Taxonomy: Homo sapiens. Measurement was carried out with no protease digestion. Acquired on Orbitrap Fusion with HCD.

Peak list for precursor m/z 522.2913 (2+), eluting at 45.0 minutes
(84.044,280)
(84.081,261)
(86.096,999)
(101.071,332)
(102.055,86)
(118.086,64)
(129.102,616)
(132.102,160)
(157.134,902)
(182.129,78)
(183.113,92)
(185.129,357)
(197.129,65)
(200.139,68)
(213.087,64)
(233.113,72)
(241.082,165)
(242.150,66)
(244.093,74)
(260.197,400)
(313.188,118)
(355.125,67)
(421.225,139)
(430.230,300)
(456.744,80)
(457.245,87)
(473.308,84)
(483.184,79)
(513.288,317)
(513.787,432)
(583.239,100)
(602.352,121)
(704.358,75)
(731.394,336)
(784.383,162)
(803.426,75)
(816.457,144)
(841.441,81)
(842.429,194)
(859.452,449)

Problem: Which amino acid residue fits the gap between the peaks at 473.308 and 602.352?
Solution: The separation is 129.044, consistent with glutamate (E) at residue mass 129.043.

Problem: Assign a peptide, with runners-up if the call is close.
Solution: ALQEENVKL 0.99

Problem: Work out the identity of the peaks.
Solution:
  132.102 y1
  260.197 y2
  473.308 y4
  602.352 y5
  731.394 y6
  859.452 y7
  430.230 y7(2+)
  185.129 b2
  313.188 b3
  784.383 b7
  456.744 b8(2+)
  841.441 y7-18
  842.429 y7-17
  421.225 y7-18(2+)
  157.134 a2
  513.288 p-18(2+)
  242.150 internal LQ
  244.093 internal EN
  84.044 imm(E-18)
  84.081 imm(K-17)
  86.096 imm(L/I)
  101.071 imm(Q)
  102.055 imm(E)
  457.245 b8(2+) M+1

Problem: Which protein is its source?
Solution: CAP-Gly domain-containing linker protein 1 (CLIP1, P30622), residues 1174 to 1182.

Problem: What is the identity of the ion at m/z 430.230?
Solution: m/z 430.230 is labelled y7(2+), which refers to the last 7 residues (QEENVKL), charge 2+.

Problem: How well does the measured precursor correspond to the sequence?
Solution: Error +2.1 ppm vs. calculated m/z 522.2902.

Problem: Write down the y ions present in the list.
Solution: y1, y2, y4, y5, y6 and y7.